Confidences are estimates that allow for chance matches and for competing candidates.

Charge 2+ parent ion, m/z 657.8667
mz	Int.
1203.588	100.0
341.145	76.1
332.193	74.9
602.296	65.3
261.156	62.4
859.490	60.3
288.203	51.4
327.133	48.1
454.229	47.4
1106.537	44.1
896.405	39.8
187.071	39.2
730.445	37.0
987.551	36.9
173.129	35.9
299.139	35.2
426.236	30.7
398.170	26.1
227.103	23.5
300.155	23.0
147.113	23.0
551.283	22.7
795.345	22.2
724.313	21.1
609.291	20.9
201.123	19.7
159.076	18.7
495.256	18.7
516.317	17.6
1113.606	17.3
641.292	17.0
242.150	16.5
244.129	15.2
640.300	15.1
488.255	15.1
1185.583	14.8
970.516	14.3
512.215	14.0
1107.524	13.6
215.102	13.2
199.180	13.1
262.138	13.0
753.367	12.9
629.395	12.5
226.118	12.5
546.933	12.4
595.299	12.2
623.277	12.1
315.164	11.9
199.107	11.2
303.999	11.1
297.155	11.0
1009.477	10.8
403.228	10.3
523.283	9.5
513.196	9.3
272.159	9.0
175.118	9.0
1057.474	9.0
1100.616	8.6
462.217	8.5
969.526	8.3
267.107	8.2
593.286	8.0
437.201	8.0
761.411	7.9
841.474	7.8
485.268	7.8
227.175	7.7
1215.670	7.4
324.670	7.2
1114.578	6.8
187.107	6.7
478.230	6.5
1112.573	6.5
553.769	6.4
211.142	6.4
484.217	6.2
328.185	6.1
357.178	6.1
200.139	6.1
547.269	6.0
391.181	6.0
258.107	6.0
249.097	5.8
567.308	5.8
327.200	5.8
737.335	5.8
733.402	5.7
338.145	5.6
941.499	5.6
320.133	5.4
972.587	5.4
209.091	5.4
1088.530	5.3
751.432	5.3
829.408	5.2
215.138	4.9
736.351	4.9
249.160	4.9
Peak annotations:
175.118: y1
288.203: y2
403.228: y3
516.317: y4
629.395: y5
730.445: y6
859.490: y7
987.551: y8
1100.616: y9
1215.670: y10
215.102: b2
328.185: b3
841.474: y7-H2O
969.526: y8-H2O
970.516: y8-NH3
485.268: y8-H2O++
187.107: a2
Top candidate: VDIQETILDLR
Estimated probability: 0.99
Mods: none
Monoisotopic mass: 1313.7191 Da
Explained intensity: 18%
Cleavages seen: 10 of 10
Taxon: Bos taurus
Residues the ladder does not order: none

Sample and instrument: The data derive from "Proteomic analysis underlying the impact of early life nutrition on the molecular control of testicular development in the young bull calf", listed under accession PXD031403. organism=Bos taurus. Experimental condition: material: testes parenchyma. The proteins had been digested by trypsin. For these measurements the instrument was Q Exactive and fragmentation was done by HCD.